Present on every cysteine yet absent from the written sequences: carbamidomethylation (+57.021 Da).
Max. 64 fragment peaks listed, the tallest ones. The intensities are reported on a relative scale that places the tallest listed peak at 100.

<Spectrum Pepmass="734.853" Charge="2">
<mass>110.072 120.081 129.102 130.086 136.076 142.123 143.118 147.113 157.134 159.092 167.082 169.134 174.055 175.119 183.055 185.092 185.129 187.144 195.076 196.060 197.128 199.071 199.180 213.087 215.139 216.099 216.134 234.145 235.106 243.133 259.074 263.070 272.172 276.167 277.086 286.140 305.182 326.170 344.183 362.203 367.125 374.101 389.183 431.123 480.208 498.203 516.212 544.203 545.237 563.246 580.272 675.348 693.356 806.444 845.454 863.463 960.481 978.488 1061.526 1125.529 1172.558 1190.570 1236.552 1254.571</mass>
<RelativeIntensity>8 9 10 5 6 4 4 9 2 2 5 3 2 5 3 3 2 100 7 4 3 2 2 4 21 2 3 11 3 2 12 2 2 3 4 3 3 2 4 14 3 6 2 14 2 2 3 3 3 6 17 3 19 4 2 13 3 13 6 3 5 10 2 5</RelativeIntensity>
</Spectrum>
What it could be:
  TIEM(ox)DGLLW(diox)GASK - 90%
Modifications: oxidation on M4 and dioxidation on W9
Chemical formula: C63H101N15O23S
Matched intensity: 72%
Bonds covered: 11 of 12
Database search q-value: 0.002
Species: Spodoptera frugiperda
Neutral mass: 1467.691 Da
Annotated peaks:
a2	187.144
b2	215.139
y6	693.356
y5	580.272
y4	362.203
y9	978.488
y8	863.463
int. EM(ox)-18	259.074
y2	234.145
y1-18	129.102
y11-64	1190.570
y1	147.113
y5-17	563.246
y10-64	1061.526
y1-17	130.086
y11	1254.571
b3	344.183
y7	806.444
int. EM(ox)	277.086
y3	305.182
y10	1125.529
int. DGL	286.140
y6-18	675.348
y2-18	216.134
y9-18	960.481
b2-18	197.128
b3-18	326.170
W immonium	159.092
int. M(ox)D	263.070
int. IE	243.133
int. LW(diox)G	389.183
y8-18	845.454
y11-18	1236.552
int. GAS	216.099

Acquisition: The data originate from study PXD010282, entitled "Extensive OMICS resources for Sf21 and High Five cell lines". The study covers Spodoptera frugiperda and Trichoplusia ni. The sample: strain: Sf21; material: cells; extract: tryptic peptides, high pH reversed-phase prefractionated; method: MaxQuant Andromeda peak list, HCD FTMS. Enzyme used for proteolysis: trypsin. Note that fragments of known charge are reported as if singly charged.